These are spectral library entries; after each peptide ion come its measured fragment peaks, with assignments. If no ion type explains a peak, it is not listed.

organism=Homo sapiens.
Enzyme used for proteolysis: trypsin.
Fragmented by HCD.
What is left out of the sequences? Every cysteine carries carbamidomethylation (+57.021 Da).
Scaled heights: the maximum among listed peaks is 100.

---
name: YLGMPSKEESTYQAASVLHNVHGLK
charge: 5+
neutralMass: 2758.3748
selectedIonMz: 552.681
mzs: [110.071, 115.087, 129.102, 130.087, 136.076, 143.082, 147.113, 159.113, 249.160, 251.151, 260.197, 277.155, 292.131, 313.188, 317.219, 334.176, 402.727, 437.223, 454.277, 459.270, 465.219, 508.806, 571.275, 579.330, 587.839, 623.357, 658.306, 667.390, 678.385, 678.876, 679.374, 687.391, 804.449, 917.531, 1016.613, 1103.640, 1223.575]
intensities: [11, 2, 11, 3, 100, 3, 8, 4, 31, 3, 5, 13, 3, 3, 9, 20, 6, 3, 7, 6, 3, 3, 3, 2, 10, 14, 2, 9, 3, 4, 5, 3, 13, 10, 3, 3, 3]
label: ["immonium H", "int(AA-CO)", "y1-H2O", "y1-NH3", "immonium Y", "int(AA)", "y1", "y3^2+", "a2", "int(LH)", "y2", "b2", "int(YQ)", "int(PSK)", "y3", "b3", "y7^2+", "a4", "y4", "y8^2+", "b4", "y9^2+", "int(PSKEE)", "y11-NH3^2+", "y11^2+", "y12^2+", "int(PSKEES)", "y6", "y13-H2O^2+", "y13-NH3^2+", "y13-NH3^2+ isotope", "y13^2+", "y7", "y8", "y9", "y10", "b11"]
Confidence: very strong, 99%

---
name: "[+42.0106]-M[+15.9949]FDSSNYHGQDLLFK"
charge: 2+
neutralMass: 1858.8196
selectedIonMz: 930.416
mzs: [120.080, 129.102, 130.086, 147.113, 273.124, 276.170, 294.180, 309.127, 319.113, 388.151, 407.264, 452.149, 520.354, 539.189, 670.743, 820.458, 898.420, 921.410, 957.510, 1523.723, 1566.684]
intensities: [35, 26, 23, 48, 13, 12, 100, 27, 23, 11, 36, 35, 20, 21, 28, 54, 64, 37, 41, 37, 28]
label: ["immonium F", "y1-H2O", "y1-NH3", "y1", "b2-CH4SO", "y2-H2O", "y2", "a2", "b2-H2O", "b3-CH4SO", "y3", "b3", "y4", "b4", "b11^2+", "y7", "p-CH4SO^2+", "p-H2O^2+", "y8", "y13", "b13"]
Confidence: very strong, 99%

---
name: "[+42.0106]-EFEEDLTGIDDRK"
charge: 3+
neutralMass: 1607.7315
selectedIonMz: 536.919
mzs: [120.081, 144.066, 147.113, 201.124, 215.139, 227.066, 229.118, 231.098, 241.082, 245.076, 249.124, 259.093, 277.119, 286.188, 291.134, 301.118, 303.214, 319.129, 330.167, 352.190, 356.109, 374.120, 393.709, 402.714, 418.241, 430.161, 448.171, 450.251, 459.210, 459.257, 521.188, 533.268, 572.285, 581.293, 636.808, 637.310, 645.813, 646.352, 686.351, 692.242, 703.374, 786.411, 804.422, 917.505, 1032.532, 1161.572]
intensities: [24, 26, 7, 9, 5, 6, 6, 11, 14, 13, 7, 7, 10, 5, 56, 22, 30, 22, 7, 14, 23, 20, 6, 30, 42, 14, 21, 5, 6, 7, 5, 62, 6, 6, 6, 6, 6, 14, 5, 18, 100, 6, 81, 13, 12, 5]
label: ["immonium F", "a1", "y1", "int(DL-CO)", "int(LT)", "int(ED-H2O)", "int(DL)", "int(EE-CO)", "int(EE-H2O)", "int(ED)", "int(FE-CO)", "int(EE)", "int(FE)", "y2-NH3", "a2", "b2-H2O", "y2", "b2", "int(DLT)", "y6^2+", "int(EED-H2O)", "int(EED)", "y7-H2O^2+", "y7^2+", "y3", "b3-H2O", "b3", "y8-H2O^2+", "int(EDLT)", "y8^2+", "int(FEED)", "y4", "y10-H2O^2+", "y10^2+", "y11-H2O^2+", "y11-H2O^2+ isotope", "y11^2+", "y5", "y6-NH3", "b5", "y6", "y7-H2O", "y7", "y8", "y9", "y10"]
Confidence: very strong, 99%

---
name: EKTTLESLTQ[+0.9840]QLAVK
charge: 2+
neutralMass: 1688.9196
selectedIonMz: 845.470
mzs: [129.103, 130.087, 147.113, 185.129, 240.135, 243.135, 246.183, 258.146, 313.189, 317.219, 341.183, 359.194, 430.304, 442.230, 555.313, 558.365, 573.328, 684.360, 687.414, 702.372, 788.456, 836.467, 884.469, 901.545, 988.573, 1099.606, 1117.615, 1230.704, 1331.753, 1414.784, 1432.795]
intensities: [89, 17, 25, 8, 100, 8, 19, 44, 7, 25, 22, 25, 22, 16, 15, 19, 11, 10, 17, 9, 49, 18, 8, 32, 88, 17, 86, 32, 29, 8, 44]
label: ["y1-H2O", "y1-NH3", "y1", "int(LA)", "b2-H2O", "int(LE)", "y2", "b2", "int(QLA)", "y3", "b3-H2O", "b3", "y4", "b4-H2O", "b5-H2O", "y5", "b5", "b6-H2O", "y6", "b6", "y7", "p-H2O^2+", "b8-H2O", "y8", "y9", "y10-H2O", "y10", "y11", "y12", "y13-H2O", "y13"]
Confidence: strong, 95%